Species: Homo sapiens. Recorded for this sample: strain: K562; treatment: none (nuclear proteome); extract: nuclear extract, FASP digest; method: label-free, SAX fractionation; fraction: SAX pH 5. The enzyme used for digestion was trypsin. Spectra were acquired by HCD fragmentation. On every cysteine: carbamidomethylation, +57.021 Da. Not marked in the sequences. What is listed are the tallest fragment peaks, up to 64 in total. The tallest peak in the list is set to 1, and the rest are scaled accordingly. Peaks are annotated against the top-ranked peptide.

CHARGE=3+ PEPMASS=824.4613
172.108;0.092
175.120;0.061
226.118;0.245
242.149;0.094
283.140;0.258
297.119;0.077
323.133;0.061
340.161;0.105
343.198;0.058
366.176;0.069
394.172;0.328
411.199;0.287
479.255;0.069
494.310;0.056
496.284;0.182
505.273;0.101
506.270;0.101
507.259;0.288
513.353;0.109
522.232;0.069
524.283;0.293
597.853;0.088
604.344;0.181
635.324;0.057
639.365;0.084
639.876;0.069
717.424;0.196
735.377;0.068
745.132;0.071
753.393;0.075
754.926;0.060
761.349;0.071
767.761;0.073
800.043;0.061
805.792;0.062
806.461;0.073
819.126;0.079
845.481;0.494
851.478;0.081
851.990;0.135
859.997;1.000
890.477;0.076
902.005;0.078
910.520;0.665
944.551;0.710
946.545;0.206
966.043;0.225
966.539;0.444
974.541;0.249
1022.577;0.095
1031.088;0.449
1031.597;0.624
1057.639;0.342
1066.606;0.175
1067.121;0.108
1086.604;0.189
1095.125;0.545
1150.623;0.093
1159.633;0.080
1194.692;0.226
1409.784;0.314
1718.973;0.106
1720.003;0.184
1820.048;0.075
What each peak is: 175.120 = y(1) +R, 505.273 = y(5), 604.344 = y(6) +V, 717.424 = y(7) +L, 845.481 = y(8) +Q, 944.551 = y(9) +V, 1057.639 = y(10) +L, 1194.692 = y(11) +H, 597.853 = y(11)++, 1409.784 = y(13) +TN, 754.926 = y(14)++ +V, 1718.973 = y(16) +PI, 859.997 = y(16)++, 1820.048 = y(17) +T, 910.520 = y(17)++, 974.541 = y(18)++ +Q, 1031.088 = y(19)++ +L, 1066.606 = y(20)++ +A, 1095.125 = y(21)++ +G, 283.140 = b(3) +GPQ, 340.161 = b(4) +G, 411.199 = b(5) +A, 524.283 = b(6) +L, 753.393 = b(8) +QT, 851.478 = y(16)-NH3++, 902.005 = y(17)-NH3++, 966.043 = y(18)-NH3++, 1022.577 = y(19)-NH3++, 1086.604 = y(21)-NH3++, 1150.623 = y(22)-NH3++, 323.133 = b(4)-NH3, 394.172 = b(5)-NH3, 506.270 = b(6)-H2O, 507.259 = b(6)-NH3, 635.324 = b(7)-NH3, 735.377 = b(8)-H2O, 496.284 = a(6), 226.118 = internal-PQ, 242.149 = internal-LQ, 343.198 = internal-LQT, 966.539 = y(18)-NH3++ isotope, 1031.597 = y(19)++ isotope
Suggested sequence: GPQGALQTPIVTNHLVQLVTAASR
Reliability: 99%
Chemical formula: C108H183N33O33
Monoisotopic mass: 2470.3656 Da
Mass error: -1.4 ppm
Bonds covered: 16 of 23
Neutral mass: 2470.362 Da
Order not fixed by the main ion series: G1-Q3, P9-I10, T12-N13, T20-S23